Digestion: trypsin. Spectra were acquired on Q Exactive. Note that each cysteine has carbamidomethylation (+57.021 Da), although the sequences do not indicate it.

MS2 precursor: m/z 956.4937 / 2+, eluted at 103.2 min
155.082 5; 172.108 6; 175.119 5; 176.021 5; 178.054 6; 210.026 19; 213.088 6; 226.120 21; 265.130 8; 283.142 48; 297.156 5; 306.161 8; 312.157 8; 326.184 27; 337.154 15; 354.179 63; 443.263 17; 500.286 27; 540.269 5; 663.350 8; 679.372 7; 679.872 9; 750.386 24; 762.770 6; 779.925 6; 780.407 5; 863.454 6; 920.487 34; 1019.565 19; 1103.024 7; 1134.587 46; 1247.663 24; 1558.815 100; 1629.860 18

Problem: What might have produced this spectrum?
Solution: GPQAPDVIDVGLSYGPQAK
Certainty: secure, 99%
Next best: none

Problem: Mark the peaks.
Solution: 155.08 (b2) | 213.09 (internal PD) | 226.12 (internal PQ) | 265.13 (b3-H2O) | 283.14 (b3) | 297.16 (internal PQA) | 312.16 (internal PDV) | 326.18 (a4) | 337.15 (b4-NH3) | 354.18 (b4) | 443.26 (y4) | 500.29 (y5) | 540.27 (internal PDVID) | 663.35 (y6) | 750.39 (y7) | 920.49 (y9) | 1019.57 (y10) | 1134.59 (y11) | 1247.66 (y12) | 1558.82 (y15) | 1629.86 (y16)

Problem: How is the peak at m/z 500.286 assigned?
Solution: Peak at m/z 500.286, assigned y5: the last 5 residues (GPQAK), charge 1+.